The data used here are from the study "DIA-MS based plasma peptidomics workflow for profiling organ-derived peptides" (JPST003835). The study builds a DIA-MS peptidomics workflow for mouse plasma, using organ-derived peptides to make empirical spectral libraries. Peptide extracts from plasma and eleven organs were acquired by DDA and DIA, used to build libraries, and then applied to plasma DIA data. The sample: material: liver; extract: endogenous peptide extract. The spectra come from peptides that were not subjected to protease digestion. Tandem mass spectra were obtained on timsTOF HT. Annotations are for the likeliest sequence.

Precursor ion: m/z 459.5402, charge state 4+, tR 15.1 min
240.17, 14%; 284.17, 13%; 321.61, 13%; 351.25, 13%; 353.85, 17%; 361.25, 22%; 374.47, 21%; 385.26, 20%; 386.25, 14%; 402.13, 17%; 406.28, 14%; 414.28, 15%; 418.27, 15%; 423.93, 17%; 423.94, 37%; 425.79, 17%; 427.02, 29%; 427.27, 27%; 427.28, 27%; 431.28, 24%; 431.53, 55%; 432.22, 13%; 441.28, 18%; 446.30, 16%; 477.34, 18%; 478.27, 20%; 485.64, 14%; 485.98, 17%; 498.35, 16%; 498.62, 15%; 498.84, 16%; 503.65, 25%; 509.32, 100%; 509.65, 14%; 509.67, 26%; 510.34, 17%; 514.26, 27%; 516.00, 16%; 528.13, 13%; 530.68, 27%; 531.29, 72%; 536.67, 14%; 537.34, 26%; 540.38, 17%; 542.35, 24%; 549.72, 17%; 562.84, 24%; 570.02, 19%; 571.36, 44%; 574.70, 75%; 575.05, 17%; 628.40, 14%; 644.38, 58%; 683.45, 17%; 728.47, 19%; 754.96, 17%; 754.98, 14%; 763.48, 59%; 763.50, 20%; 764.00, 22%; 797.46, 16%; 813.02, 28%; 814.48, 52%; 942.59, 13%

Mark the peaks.
AGKK internal: 385.26
y11^3: 423.94
y16^4: 431.28
y13^3: 485.64
y13^3 isotope: 485.98
y14^3: 509.32
y4-17: 514.26
b15^3: 530.68
y4: 531.29
y15^3: 542.35
y10-17^2: 562.84
y10^2: 571.36
y16^3: 574.70
y5: 644.38
y14-17^2: 754.96
y14^2: 763.48
y7-17: 797.46
y15^2: 813.02
y7: 814.48
y8: 942.59

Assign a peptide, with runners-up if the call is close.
{"[Acetyl]-APVAGKKAKKGILERLN": "99%"}